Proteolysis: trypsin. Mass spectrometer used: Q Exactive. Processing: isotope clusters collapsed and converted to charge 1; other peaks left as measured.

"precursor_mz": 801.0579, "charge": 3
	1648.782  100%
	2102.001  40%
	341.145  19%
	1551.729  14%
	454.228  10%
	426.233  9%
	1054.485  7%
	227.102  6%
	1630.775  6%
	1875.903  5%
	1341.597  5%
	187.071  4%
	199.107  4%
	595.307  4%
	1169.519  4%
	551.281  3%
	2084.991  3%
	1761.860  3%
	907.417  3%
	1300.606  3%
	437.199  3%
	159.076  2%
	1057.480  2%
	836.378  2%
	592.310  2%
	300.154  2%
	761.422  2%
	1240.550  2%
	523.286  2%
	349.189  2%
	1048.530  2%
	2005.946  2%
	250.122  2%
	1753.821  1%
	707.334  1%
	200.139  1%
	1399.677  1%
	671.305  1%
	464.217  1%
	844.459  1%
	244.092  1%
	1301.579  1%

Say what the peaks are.
y2 (250.122) | y3 (349.189) | y4 (464.217) | y5 (592.310) | y6 (707.334) | y7 (836.378) | y8 (907.417) | y9 (1054.485) | y10 (1169.519) | y11 (1240.550) | y12 (1341.597) | y12++ (671.305) | y14 (1551.729) | y15 (1648.782) | y16 (1761.860) | y17 (1875.903) | y19 (2102.001) | b2 (187.071) | b3 (300.154) | y15-H2O (1630.775) | y19-NH3 (2084.991) | a2 (159.076) | int PE-CO (199.107) | int PE (227.102) | int EN (244.092) | int PEN (341.145) | int IPEN (454.228) | int PENLP (551.281) | int PPLTAD (595.307)

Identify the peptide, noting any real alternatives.
- DAIPENLPPLTADFAEDKDVCK - high